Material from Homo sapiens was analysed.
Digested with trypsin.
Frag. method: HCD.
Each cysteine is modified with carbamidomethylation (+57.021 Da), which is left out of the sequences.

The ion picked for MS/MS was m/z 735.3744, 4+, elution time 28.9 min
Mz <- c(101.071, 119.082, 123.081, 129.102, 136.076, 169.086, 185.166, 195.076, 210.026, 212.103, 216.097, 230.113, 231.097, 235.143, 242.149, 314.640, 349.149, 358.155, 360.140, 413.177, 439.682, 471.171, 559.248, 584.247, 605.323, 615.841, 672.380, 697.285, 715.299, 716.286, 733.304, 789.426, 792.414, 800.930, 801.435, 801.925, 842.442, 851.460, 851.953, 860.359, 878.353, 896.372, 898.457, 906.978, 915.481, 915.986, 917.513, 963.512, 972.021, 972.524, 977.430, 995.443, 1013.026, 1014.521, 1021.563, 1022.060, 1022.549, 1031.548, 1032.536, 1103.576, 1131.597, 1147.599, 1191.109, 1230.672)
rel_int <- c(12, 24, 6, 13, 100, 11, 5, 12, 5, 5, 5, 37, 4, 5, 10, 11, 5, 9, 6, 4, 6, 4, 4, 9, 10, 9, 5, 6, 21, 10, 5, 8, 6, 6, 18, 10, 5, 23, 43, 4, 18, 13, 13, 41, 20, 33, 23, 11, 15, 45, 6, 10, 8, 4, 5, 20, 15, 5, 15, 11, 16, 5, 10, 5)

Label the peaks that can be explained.
789.426,y6
917.513,y7
1032.536,y8
1131.597,y9
1230.672,y10
615.841,y10^2
672.380,y11^2
801.435,y13^2
851.953,y14^2
915.986,y15^2
972.524,y16^2
1022.060,y17^2
1103.576,y18^2
230.113,b2
559.248,b6
733.304,b8
896.372,b9
995.443,b10
129.102,y1-H2O
1014.521,y8-H2O
792.414,y13-H2O^2
906.978,y15-H2O^2
963.512,y16-H2O^2
212.103,b2-H2O
413.177,b5-H2O
715.299,b8-H2O
716.286,b8-NH3
878.353,b9-H2O
977.430,b10-H2O
216.097,SQ internal
231.097,TE internal
242.149,LQ internal
360.140,TEE internal
101.071,immonium Q
136.076,immonium Y

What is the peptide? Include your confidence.
1. TQGGSQSSYVLQTEELVVN(+0.98)KQQRETK (0.99)

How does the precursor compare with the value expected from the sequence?
The mass error is +0.2 ppm, as the calculated m/z is 735.3743.

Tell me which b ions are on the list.
b2, b6, b8, b9 and b10.

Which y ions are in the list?
y6, y7, y8, y9, y10, y11, y13, y14, y15, y16, y17 and y18.